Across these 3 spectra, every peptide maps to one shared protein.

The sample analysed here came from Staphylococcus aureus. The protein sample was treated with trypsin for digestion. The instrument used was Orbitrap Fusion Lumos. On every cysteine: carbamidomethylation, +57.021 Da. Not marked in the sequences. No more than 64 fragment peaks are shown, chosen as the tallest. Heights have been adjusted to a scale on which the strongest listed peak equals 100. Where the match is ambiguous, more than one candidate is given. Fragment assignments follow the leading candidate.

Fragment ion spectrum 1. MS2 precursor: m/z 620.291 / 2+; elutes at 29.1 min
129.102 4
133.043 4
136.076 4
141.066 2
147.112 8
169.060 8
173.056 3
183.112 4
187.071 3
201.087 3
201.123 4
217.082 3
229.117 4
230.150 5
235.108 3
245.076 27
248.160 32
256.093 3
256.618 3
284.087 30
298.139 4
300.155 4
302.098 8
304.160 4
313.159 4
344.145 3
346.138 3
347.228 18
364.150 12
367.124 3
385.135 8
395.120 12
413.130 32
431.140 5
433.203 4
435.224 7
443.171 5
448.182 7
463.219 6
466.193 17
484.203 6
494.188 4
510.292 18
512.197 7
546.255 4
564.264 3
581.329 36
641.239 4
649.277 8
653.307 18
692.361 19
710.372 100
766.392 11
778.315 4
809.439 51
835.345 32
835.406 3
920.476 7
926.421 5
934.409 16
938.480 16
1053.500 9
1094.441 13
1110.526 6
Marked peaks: 129.102: y1-H2O, 136.076: Imm-Y, 147.112: y1, 169.060: b2-H2O, 173.056: int GD, 183.112: int VT-H2O, 187.071: b2, 201.087: int EA, 201.123: int VT, 217.082: int DE-CO, 229.117: int EV, 230.150: y2-H2O, 235.108: int AY, 245.076: int DE, 248.160: y2, 284.087: b3-H2O, 300.155: int VEA, 302.098: b3, 344.145: int DEV, 346.138: int EAY-H2O, 347.228: y3, 364.150: int EAY, 413.130: b4-H2O, 431.140: b4, 435.224: int AYVT, 463.219: int VEAY, 510.292: y4, 512.197: b5-H2O, 581.329: y5, 641.239: b6-H2O, 692.361: y6-H2O, 710.372: y6, 809.439: y7, 920.476: y8-H2O, 938.480: y8, 1053.500: y9, 1110.526: y10
Call: EGDEVEAYVTK
ID confidence: near certain, 99%

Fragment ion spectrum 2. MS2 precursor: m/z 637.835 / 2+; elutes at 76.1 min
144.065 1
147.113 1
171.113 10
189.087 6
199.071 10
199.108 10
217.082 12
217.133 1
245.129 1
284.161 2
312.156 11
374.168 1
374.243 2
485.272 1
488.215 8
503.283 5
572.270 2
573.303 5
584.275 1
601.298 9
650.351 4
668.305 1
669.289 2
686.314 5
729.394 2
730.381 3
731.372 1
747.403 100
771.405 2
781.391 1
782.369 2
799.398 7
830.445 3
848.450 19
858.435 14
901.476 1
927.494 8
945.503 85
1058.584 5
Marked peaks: 147.113: y1, 171.113: int PT-CO, 189.087: a2, 199.071: b2-H2O, 199.108: int PT, 217.082: b2, 217.133: int PF-CO, 245.129: int PF, 312.156: b3-H2O, 374.168: int PFE, 374.243: y3, 485.272: y4-H2O, 488.215: int PFEN, 503.283: y4, 572.270: int PTPFE, 601.298: int PFENI, 650.351: y5, 686.314: int PTPFEN, 729.394: y6-H2O, 730.381: y6-NH3, 747.403: y6, 830.445: y7-H2O, 848.450: y7, 927.494: y8-H2O, 945.503: y8, 1058.584: y9
Call: DTLPTPFENIK
ID confidence: near certain, 99%

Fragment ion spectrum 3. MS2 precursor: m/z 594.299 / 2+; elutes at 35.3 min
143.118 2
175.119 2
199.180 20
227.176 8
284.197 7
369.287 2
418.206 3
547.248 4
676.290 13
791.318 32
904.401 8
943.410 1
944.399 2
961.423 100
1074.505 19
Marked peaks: 175.119: y1, 199.180: a2, 227.176: b2, 284.197: b3, 418.206: y3, 547.248: y4, 676.290: y5, 791.318: y6, 904.401: y7, 943.410: y8-H2O, 944.399: y8-NH3, 961.423: y8, 1074.505: y9
Call: ILGIDEENER
ID confidence: near certain, 99%

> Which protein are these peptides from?
Small ribosomal subunit protein bS1 (rpsA, Q99U14).

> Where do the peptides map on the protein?
EGDEVEAYVTK (63-73), DTLPTPFENIK (263-273), ILGIDEENER (333-342).

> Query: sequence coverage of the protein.
32 of 391 residues, which is 8%.